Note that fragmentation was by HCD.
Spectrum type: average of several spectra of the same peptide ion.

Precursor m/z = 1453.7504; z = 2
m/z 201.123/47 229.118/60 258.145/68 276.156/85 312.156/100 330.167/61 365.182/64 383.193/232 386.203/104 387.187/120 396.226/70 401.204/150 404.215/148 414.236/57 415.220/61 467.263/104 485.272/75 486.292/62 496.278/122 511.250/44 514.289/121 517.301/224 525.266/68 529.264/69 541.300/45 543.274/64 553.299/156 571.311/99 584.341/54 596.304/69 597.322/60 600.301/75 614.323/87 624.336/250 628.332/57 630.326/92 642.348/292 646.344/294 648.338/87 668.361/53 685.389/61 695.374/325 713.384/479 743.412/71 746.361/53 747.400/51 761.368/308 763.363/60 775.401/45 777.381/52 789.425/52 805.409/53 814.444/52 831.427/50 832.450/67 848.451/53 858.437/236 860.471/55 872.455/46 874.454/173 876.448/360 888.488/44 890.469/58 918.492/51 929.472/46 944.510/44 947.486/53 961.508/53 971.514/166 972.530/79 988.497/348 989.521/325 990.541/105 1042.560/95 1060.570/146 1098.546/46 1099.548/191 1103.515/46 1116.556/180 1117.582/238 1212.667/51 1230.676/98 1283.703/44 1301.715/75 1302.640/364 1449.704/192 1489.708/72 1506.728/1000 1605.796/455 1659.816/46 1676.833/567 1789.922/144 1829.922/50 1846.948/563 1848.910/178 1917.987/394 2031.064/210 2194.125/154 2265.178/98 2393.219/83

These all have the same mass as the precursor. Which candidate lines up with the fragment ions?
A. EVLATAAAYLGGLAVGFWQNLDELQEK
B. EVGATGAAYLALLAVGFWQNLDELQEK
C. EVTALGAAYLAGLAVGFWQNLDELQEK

It is C, EVTALGAAYLAGLAVGFWQNLDELQEK. Counting the matched b and y ions gives 23 for A, 18 for B and 32 for C.

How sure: 99%
What each peak is:
201.123	a2
229.118	b2
258.145	y2-H2O
276.156	y2
312.156	b3-H2O
330.167	b3
383.193	b4-H2O
386.203	y3-H2O
387.187	y3-NH3
401.204	b4
404.215	y3
486.292	a5
496.278	b5-H2O
514.289	b5
517.301	y4
553.299	b6-H2O
571.311	b6
624.336	b7-H2O
628.332	y5-H2O
642.348	b7
646.344	y5
685.389	a8
695.374	b8-H2O
713.384	b8
761.368	y6
848.451	a9
858.437	b9-H2O
874.454	y7
876.448	b9
971.514	b10-H2O
972.530	b10-H2O M+1
988.497	y8
1042.560	b11-H2O
1060.570	b11
1098.546	y9-H2O
1116.556	y9
1117.582	b12
1212.667	b13-H2O
1230.676	b13
1283.703	b14-H2O
1301.715	b14
1302.640	y10
1449.704	y11
1489.708	y12-NH3
1506.728	y12
1605.796	y13
1659.816	y14-NH3
1676.833	y14
1789.922	y15
1829.922	y16-NH3
1846.948	y16
1917.987	y17
2031.064	y18
2194.125	y19
2265.178	y20
2393.219	y22